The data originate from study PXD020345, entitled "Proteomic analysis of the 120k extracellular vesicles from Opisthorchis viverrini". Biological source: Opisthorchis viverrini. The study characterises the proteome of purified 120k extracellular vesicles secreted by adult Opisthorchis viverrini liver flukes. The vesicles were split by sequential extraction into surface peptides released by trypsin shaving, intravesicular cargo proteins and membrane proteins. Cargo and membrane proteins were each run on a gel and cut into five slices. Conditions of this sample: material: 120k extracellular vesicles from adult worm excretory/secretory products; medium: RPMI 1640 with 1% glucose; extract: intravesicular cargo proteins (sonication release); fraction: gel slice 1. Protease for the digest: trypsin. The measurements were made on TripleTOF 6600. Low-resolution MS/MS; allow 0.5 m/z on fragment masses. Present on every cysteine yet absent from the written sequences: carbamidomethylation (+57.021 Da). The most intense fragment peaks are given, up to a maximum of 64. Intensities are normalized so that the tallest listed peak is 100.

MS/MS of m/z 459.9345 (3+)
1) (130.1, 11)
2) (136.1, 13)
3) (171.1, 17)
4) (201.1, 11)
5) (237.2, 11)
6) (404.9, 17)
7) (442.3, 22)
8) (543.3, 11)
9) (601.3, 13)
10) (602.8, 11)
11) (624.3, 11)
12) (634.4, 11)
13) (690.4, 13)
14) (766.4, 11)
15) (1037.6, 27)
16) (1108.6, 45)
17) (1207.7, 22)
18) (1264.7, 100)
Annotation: 1264.7 [y12+] | 1108.6 [y10+] | 1037.6 [y9+] | 442.3 [b5+] | 1207.7 [y11+] | 171.1 [b2+] | 602.8 [b12++] | 624.3 [y12-NH3++ or y12-H2O++] | 766.4 [y6+]
Matches:
- IGVATGLLNHNLR (confidence 99%)
Mods: none
Explained intensity: 71%
Cleavages seen: 7 of 12
Organism: Opisthorchis viverrini
Precursor neutral mass: 1376.782 Da